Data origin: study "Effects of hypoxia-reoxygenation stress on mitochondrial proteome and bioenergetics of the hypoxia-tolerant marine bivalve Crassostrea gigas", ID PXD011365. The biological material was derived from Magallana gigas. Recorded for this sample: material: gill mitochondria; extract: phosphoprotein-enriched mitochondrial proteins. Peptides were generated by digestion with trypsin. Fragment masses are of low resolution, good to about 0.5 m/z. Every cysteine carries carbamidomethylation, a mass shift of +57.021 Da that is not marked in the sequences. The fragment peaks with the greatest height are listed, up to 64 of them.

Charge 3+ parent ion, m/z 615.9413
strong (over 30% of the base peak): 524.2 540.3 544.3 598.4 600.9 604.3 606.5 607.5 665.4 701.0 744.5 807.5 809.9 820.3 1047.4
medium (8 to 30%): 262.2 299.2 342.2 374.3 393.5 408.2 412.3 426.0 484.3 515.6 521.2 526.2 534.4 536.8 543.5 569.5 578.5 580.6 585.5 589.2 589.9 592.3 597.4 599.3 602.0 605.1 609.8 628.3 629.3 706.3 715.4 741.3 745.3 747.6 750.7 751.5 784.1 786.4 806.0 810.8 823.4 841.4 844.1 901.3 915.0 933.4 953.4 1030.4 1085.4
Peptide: QVMSAEIGEDAECHAAK 99%
PTMs: only the fixed ones | Formula: C74H120N22O29S2 | Calculated mass: 1844.8033 Da | Matched intensity: 32% | Backbone bonds with an ion: 10 of 16 | Order not fixed by the main ion series: Q1-V2, E12-K17
Assignments: 342.2 = b3-NH3, 408.2 = y4-H2O, 515.6 = y9++, 540.3 = y15+++, 544.3 = y10++, 600.9 = y11++, 628.3 = b6-H2O, 629.3 = b6-H2O iso1, 665.4 = y12++, 701.0 = y13++, 715.4 = y6, 741.3 = b7-H2O, 744.5 = y14++, 786.4 = y7, 806.0 = b15-H2O++, 809.9 = y15++, 901.3 = y8, 1030.4 = y9